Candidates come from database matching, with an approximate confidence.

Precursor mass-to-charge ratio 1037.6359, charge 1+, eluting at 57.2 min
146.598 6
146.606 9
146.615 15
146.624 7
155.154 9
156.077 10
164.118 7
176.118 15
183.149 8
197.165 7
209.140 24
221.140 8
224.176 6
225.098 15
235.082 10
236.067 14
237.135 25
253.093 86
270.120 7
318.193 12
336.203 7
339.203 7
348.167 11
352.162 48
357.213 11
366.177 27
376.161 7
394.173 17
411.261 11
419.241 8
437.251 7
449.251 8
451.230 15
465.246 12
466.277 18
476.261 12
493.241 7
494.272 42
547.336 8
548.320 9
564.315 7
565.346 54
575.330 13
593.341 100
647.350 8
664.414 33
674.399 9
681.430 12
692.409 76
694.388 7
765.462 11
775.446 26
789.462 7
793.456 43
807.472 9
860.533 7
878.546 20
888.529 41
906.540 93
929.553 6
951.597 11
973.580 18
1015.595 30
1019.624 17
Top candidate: KLDHVVTII, probability 0.99
PTMs: none
Error: +0.5 ppm
Bond coverage: 6 of 8
Protein: Protein arginine N-methyltransferase 1 (PRMT1, Q99873)
Location: 134-142
Measured neutral mass: 1036.629 Da
Residues the ladder does not order: K1-D3
Fragment annotation: 336.20 int(HVV) | 352.16 int(DHV) | 357.21 b3 | 366.18 int(LDH) | 437.25 int(HVVT) | 451.23 int(DHVV) | 465.25 int(LDHV) | 466.28 a4 | 476.26 b4-H2O | 494.27 b4 | 565.35 a5 | 575.33 b5-H2O | 593.34 b5 | 664.41 a6 | 674.40 b6-H2O | 681.43 y6 | 692.41 b6 | 765.46 a7 | 775.45 b7-H2O | 793.46 b7 | 878.55 a8 | 888.53 b8-H2O | 906.54 b8 | 1019.62 p-H2O

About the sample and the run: Material from Homo sapiens was analysed. Measurement was carried out with no protease digestion. Tandem mass spectra were obtained on Orbitrap Fusion by means of HCD fragmentation.